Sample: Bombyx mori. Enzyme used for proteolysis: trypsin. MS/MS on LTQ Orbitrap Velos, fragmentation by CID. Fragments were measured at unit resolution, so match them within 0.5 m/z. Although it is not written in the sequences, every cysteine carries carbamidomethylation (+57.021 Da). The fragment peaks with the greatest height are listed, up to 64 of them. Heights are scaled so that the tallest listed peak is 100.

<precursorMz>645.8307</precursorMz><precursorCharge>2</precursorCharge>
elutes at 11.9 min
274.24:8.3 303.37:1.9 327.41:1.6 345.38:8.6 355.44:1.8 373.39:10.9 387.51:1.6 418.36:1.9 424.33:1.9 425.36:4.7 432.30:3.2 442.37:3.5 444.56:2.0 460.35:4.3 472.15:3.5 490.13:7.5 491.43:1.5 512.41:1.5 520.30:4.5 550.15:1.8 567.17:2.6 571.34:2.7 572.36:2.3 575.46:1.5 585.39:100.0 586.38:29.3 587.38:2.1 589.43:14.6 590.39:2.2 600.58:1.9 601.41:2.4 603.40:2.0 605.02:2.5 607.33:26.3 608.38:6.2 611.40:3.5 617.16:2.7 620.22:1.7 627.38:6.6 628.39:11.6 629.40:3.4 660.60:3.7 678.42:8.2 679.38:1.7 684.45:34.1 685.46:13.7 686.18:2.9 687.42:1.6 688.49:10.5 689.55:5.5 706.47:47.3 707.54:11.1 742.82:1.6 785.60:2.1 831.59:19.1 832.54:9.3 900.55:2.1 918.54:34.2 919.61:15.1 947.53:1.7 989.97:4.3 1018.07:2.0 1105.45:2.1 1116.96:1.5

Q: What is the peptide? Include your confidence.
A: TGDVSFVPNAQR
Confidence: very strong

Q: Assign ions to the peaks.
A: 585.39: y5, 684.45: y6 +V, 831.59: y7 +F, 918.54: y8 +S, 274.24: b3 +TGD, 373.39: b4 +V, 460.35: b5 +S, 607.33: b6 +F, 706.47: b7 +V, 442.37: b5-18, 589.43: b6-18, 688.49: b7-18, 785.60: b8-18, 345.38: a4, 432.30: a5, 678.42: a7, 586.38: y5 iso1, 608.38: b6 iso1, 685.46: y6 iso1, 689.55: b7-18 iso1, 707.54: b7 iso1, 832.54: y7 iso1, 919.61: y8 iso1